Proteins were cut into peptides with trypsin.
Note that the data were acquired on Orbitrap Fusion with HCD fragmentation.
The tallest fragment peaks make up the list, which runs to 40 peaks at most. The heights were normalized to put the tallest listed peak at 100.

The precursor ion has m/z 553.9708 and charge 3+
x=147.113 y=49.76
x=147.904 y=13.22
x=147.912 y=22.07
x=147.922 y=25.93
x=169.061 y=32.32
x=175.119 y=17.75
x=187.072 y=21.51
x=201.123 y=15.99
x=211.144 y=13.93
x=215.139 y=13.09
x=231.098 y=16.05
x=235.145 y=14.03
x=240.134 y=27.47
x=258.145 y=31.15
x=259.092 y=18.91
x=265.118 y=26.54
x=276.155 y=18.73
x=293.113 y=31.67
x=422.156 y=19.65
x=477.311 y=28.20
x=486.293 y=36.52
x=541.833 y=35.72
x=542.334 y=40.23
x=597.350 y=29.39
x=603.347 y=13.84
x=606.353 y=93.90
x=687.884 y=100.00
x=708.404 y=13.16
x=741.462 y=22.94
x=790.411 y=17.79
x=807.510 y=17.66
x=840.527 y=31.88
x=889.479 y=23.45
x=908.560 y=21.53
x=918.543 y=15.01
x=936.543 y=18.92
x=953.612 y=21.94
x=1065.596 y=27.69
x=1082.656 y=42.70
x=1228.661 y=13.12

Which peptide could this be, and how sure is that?
EGVYEEIVRVPLEK
Conf.: confident, 99%
Alternative assignments: n/a

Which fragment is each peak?
y1	147.113
b2-H2O	169.061
b2	187.072
int. PL	211.144
int. EE-CO	231.098
a3	258.145
int. EE	259.092
int. YE-CO	265.118
y2	276.155
int. YE	293.113
int. YEE	422.156
y8²⁺	477.311
y4	486.293
y9²⁺	541.833
y9²⁺ iso1	542.334
y10-H2O²⁺	597.350
y10²⁺	606.353
y11²⁺	687.884
y6	741.462
y7	840.527
y8	953.612
y9	1082.656

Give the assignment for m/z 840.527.
Peak m/z 840.527 -> y7: the last 7 residues (VRVPLEK), charge 1+.